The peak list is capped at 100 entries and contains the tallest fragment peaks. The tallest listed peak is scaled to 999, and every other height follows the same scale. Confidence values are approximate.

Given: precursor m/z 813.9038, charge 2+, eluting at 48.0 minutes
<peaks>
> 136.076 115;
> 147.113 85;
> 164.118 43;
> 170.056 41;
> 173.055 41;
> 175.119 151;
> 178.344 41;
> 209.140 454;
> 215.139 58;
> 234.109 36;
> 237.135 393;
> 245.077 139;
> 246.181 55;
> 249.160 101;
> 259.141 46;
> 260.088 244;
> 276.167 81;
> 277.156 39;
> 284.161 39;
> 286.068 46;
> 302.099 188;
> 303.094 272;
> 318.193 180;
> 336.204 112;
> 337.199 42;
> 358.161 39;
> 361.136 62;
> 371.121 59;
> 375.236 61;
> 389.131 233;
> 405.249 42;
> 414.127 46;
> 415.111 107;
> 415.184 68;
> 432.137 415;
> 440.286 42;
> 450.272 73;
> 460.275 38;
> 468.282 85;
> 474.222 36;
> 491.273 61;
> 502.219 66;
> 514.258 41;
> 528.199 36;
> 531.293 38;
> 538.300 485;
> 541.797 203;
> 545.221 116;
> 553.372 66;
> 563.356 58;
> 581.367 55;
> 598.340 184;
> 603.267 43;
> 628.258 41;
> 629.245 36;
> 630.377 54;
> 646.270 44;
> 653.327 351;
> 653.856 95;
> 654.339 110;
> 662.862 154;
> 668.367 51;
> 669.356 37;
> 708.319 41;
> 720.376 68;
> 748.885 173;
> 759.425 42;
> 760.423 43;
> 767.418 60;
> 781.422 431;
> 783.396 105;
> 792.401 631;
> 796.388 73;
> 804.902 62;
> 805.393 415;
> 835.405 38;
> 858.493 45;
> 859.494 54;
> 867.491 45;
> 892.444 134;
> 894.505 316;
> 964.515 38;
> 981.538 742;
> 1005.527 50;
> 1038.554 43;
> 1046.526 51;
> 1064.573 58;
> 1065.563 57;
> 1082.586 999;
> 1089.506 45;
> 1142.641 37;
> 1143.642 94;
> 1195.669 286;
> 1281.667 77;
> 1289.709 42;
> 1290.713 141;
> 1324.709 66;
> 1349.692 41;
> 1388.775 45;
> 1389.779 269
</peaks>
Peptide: [Carbamyl]-SGDELTSLKDYVTR
Certainty: fair, 80%
Precursor neutral mass: 1625.793 Da
Peak assignments: 175.12 [y1] | 276.17 [y2] | 375.24 [y3] | 538.30 [y4] | 653.33 [y5] | 781.42 [y6] | 894.51 [y7] | 981.54 [y8] | 491.27 [y8^2] | 1082.59 [y9] | 541.80 [y9^2] | 1195.67 [y10] | 598.34 [y10^2] | 1324.71 [y11] | 662.86 [y11^2] | 720.38 [y12^2] | 748.89 [y13^2] | 303.09 [b3] | 432.14 [b4] | 545.22 [b5] | 646.27 [b6] | 1089.51 [b10] | 259.14 [y2-17] | 964.52 [y8-17] | 1064.57 [y9-18] | 1065.56 [y9-17] | 653.86 [y11-18^2] | 170.06 [b2-18] | 414.13 [b4-18] | 628.26 [b6-18] | 804.90 [p-18^2] | 805.39 [p-17^2] | 173.06 [int(GD)] | 215.14 [int(LT)] | 245.08 [int(DE)] | 302.10 [int(GDE)] | 358.16 [int(DEL)] | 415.18 [int(GDEL)] | 136.08 [imm(Y)]

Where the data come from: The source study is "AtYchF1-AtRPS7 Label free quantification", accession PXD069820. organism=Arabidopsis thaliana. Proteins were cut into peptides with trypsin. The instrument was Orbitrap Fusion Lumos, and the fragmentation method was HCD.